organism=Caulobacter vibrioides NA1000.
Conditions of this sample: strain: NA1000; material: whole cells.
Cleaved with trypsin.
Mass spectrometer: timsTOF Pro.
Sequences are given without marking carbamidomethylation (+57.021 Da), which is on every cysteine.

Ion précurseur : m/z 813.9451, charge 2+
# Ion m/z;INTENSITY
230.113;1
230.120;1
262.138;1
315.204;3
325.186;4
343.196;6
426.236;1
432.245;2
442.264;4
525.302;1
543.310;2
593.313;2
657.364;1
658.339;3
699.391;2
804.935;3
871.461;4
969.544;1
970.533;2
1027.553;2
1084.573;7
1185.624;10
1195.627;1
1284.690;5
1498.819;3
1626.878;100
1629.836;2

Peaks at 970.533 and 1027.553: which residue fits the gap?
The gap amounts to 57.020; the matching residue is glycine (G) at residue mass 57.021.

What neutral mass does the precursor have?
1625.876 Da, the result of (m/z minus 1.00728) times 2.

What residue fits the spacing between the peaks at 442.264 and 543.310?
The gap comes to 101.046. The residue that fits is threonine (T), residue mass 101.048.

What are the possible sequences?
GATLVTGGVGRPEGLDK
ID confidence: confident
Also possible: none

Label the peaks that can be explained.
  230.113 b3+
  262.138 y2+
  315.204 a4+
  325.186 b4-H2O+
  343.196 b4+
  432.245 y4+
  442.264 b5+
  525.302 b6-H2O+
  543.310 b6+
  593.313 y12++
  658.339 y6+
  699.391 y14++
  804.935 precursor-H2O++
  871.461 y8+
  969.544 b11+
  970.533 y9+
  1027.553 y10+
  1084.573 y11+
  1185.624 y12+
  1284.690 y13+
  1498.819 y15+
  1626.878 precursor+

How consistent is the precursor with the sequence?
The mass error is +1.2 ppm, as the calculated m/z is 813.9441.